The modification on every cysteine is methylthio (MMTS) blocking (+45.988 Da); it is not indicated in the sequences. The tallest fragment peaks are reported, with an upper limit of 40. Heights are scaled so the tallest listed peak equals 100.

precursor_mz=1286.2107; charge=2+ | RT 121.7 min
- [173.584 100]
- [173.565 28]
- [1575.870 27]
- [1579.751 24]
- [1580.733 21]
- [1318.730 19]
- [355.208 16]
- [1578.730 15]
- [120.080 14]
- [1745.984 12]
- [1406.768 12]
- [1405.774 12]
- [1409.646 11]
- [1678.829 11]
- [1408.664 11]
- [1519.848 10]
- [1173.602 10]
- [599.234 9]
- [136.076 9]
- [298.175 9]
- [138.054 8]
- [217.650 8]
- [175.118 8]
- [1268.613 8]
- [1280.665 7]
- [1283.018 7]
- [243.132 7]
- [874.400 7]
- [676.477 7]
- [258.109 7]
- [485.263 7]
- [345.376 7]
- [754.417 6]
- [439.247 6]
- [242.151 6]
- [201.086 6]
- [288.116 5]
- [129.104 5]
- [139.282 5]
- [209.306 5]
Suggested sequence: ELLEPMLAVGLSPALTAVLYDLSR
Estimated probability: 90%
Modifications: none
Matched intensity: 22%
From protein: Serine/threonine-protein kinase mTOR (Mtor, Q9JLN9)
Position in protein: 503-526
Precursor neutral mass: 2570.407 Da
Residues the ladder does not order: E1-L2, L3-E4, P5-L7, A8-V9, G10-L11, P13-S23
Interpreted peaks:
- [173.584 100] [none]
- [173.565 28] [none]
- [1575.870 27] [y15]
- [1579.751 24] [none]
- [1580.733 21] [none]
- [1318.730 19] [y12]
- [355.208 16] [none]
- [1578.730 15] [none]
- [120.080 14] [none]
- [1745.984 12] [y17]
- [1406.768 12] [y13 M+1]
- [1405.774 12] [y13]
- [1409.646 11] [none]
- [1678.829 11] [none]
- [1408.664 11] [none]
- [1519.848 10] [none]
- [1173.602 10] [none]
- [599.234 9] [none]
- [136.076 9] [imm Y]
- [298.175 9] [none]
- [138.054 8] [none]
- [217.650 8] [none]
- [175.118 8] [y1]
- [1268.613 8] [none]
- [1280.665 7] [none]
- [1283.018 7] [none]
- [243.132 7] [b2]
- [874.400 7] [none]
- [676.477 7] [none]
- [258.109 7] [none]
- [485.263 7] [b4]
- [345.376 7] [none]
- [754.417 6] [none]
- [439.247 6] [none]
- [242.151 6] [none]
- [201.086 6] [none]
- [288.116 5] [none]
- [129.104 5] [none]
- [139.282 5] [none]
- [209.306 5] [none]

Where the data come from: Species of origin: Mus musculus. The sample: material: lacrimal gland; strain: NOR/LtJ (NOD-derived); health: Sjögren's disease model (dry eye); time: 38 weeks of age; extract: urea lysate, S-Trap tryptic digest. Digestion protease: trypsin. Spectra were recorded on Orbitrap Fusion ETD using HCD fragmentation.